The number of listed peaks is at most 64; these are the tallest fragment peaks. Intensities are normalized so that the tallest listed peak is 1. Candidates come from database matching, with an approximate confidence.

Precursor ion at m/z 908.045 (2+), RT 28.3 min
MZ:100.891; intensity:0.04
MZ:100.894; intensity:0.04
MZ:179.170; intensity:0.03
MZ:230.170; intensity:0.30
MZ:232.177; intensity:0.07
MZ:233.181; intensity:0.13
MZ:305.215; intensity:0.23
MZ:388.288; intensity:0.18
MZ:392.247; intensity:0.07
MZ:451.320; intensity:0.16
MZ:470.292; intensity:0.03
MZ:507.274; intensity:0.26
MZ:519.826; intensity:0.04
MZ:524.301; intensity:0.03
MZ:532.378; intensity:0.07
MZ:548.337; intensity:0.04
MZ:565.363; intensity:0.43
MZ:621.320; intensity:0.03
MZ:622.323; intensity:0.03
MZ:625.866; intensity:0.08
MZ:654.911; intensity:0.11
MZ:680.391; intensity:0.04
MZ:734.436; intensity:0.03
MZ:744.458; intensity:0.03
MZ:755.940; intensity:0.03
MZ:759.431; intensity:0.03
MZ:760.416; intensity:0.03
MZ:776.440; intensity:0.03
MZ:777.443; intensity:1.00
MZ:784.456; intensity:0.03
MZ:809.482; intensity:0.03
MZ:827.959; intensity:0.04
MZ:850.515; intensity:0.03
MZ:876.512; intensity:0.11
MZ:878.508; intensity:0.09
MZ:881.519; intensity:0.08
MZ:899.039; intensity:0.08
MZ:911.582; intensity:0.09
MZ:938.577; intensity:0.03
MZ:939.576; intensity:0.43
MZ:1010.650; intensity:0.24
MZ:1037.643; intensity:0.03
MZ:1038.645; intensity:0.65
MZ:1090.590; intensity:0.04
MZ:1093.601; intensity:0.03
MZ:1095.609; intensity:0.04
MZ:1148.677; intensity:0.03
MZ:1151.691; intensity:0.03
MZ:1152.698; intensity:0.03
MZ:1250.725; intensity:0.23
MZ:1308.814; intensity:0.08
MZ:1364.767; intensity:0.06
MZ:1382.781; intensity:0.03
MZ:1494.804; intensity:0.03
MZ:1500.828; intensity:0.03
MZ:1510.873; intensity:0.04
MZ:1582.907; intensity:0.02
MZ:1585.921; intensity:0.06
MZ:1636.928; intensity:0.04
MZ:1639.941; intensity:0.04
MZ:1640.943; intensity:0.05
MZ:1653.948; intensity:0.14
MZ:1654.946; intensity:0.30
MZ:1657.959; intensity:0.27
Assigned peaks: [(451.320, "y1 +K[TMTpro]"), (565.363, "y2 +N"), (680.391, "y3 +D"), (777.443, "y4 +P"), (876.512, "y5 +V"), (1308.814, "y6 +K[TMTpro]"), (654.911, "y6++"), (392.247, "b1 +[TMTpro]-S"), (507.274, "b2 +D"), (939.576, "b3 +K[TMTpro]"), (1038.645, "b4 +V"), (519.826, "b4++"), (1250.725, "b6 +PD"), (625.866, "b6++"), (1364.767, "b7 +N"), (548.337, "y2-NH3"), (759.431, "y4-H2O"), (760.416, "y4-NH3"), (911.582, "a3"), (1010.650, "a4"), (899.039, "parent-H2O++"), (532.378, "int K[TMTpro]V"), (744.458, "int DK[TMTpro]VP"), (305.215, "intact tag")]
Assignment: [TMTpro]-SDK[TMTpro]VPDNK[TMTpro] - secure
Elemental formula: C61[13C]21H138N14[15N]6O24; Theoretical neutral mass: 1814.0719 Da; Cleavages seen: 7 of 7; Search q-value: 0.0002; Protein match: Coatomer subunit gamma-1 (COPG1, Q9Y678); Measured neutral mass: 1814.075 Da; Residues the ladder does not order: none

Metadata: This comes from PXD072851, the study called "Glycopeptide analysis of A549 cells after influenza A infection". Experimental condition: organism: Homo sapiens; influenza A virus; strain: A549; material: cells; fraction: F13. For digestion, trypsin was used. Fragmentation method: HCD.